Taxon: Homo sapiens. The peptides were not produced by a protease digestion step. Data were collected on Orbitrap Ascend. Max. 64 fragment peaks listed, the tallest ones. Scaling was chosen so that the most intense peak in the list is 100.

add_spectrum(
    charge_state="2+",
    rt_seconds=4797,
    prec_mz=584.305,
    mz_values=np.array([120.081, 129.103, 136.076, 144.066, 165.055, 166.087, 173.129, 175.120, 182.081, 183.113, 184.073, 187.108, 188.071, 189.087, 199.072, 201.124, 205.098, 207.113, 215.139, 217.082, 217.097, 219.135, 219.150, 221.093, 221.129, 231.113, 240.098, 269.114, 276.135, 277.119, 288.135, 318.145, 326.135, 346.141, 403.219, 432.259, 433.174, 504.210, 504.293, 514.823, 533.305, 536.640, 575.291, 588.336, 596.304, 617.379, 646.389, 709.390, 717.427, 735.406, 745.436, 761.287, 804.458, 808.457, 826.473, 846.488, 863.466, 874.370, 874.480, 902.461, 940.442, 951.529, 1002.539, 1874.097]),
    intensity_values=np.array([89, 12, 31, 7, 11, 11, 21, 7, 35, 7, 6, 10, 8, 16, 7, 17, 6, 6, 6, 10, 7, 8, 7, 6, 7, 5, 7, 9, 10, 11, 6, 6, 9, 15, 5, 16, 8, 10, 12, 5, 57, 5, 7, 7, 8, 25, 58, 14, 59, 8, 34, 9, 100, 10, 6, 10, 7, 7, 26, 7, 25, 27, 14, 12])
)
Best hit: DTFSALTSVAR (99%)
Cleavages seen: 7 of 10
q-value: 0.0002
Protein: Prolyl 4-hydroxylase subunit alpha-3 (P4HA3, Q7Z4N8)
Observed mass: 1166.595 Da
Residues the ladder does not order: D1-T2, S8-A10
Peak identities:
| m/z | ion |
|---|---|
| 804.458 | y8 |
| 120.081 | Imm-F |
| 717.427 | y7 |
| 646.389 | y6 |
| 533.305 | y5 |
| 951.529 | y9 |
| 432.259 | y4 |
| 189.087 | a2 |
| 346.141 | b3-H2O |
| 504.210 | b5-H2O |
| 187.108 | SV internal |
| 217.082 | b2 |
| 433.174 | b4-H2O |
| 199.072 | b2-H2O |
| 175.120 | y1 |
| 215.139 | LT internal |